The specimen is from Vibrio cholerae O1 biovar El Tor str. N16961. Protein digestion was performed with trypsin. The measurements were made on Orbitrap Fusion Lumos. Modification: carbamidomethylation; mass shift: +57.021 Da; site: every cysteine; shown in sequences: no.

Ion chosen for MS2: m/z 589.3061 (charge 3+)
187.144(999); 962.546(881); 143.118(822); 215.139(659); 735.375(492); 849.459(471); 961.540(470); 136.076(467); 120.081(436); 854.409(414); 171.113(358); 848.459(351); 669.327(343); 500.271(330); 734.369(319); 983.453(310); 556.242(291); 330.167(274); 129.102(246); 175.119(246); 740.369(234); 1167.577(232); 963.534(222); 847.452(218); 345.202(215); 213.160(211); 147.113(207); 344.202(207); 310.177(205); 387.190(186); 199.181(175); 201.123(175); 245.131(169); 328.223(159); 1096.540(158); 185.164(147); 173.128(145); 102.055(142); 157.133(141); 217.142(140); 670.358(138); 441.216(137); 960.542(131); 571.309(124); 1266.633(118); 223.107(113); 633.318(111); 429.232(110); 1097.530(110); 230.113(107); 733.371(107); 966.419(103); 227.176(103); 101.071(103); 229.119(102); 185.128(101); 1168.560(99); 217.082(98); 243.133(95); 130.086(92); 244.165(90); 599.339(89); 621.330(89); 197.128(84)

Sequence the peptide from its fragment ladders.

Precursor m/z 589.3061, charge 3+, neutral mass 1764.896 Da.

y series, read from the C-terminus, beginning at water plus a proton (19.018):
y1 147.113: +128.095 = K
y2 310.177: +163.064 = Y
y3 441.216: +131.039 = M
y4 556.242: +115.026 = D
y5 669.327: +113.085 = L/I
y6 740.369: +71.042 = A
y7 854.409: +114.040 = N
y8 983.453: +129.044 = E
y9 1096.540: +113.087 = L/I
y10 1167.577: +71.037 = A
y11 1266.633: +99.056 = V
Spacing between the final y ion and MH+: 499.27 = residues not identified by this step

The b series goes from the N-terminus, and its starting value is a proton (1.007):
b2 171.113: +170.106 = possibly A + V, or G + L/I
b4 387.190: +216.077 = possibly D + T, or E + S
b5 500.271: +113.081 = L/I
b6 599.339: +99.068 = V

Putting the steps together: [gap 170.106][gap 216.077]LVALENALDMYK. This is not a full sequence. I and L are not distinguished.

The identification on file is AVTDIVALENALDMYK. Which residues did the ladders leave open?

The gap of 170.106 is AV, calculated 170.106.
The gap of 216.077 is TD, calculated 216.075.
Peptide mass: 1764.897 Da (calculated).

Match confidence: firm, 99%
Peak identities:
102.06	E immonium
129.10	y1-H2O
130.09	y1-NH3
136.08	Y immonium
143.12	a2
147.11	y1
171.11	b2
244.17	a3
310.18	y2
330.17	int TDI
387.19	b4
429.23	int VTDI
441.22	y3
500.27	b5
556.24	y4
599.34	b6
669.33	y5
740.37	y6
854.41	y7
966.42	y8-NH3
983.45	y8
1096.54	y9
1167.58	y10
1266.63	y11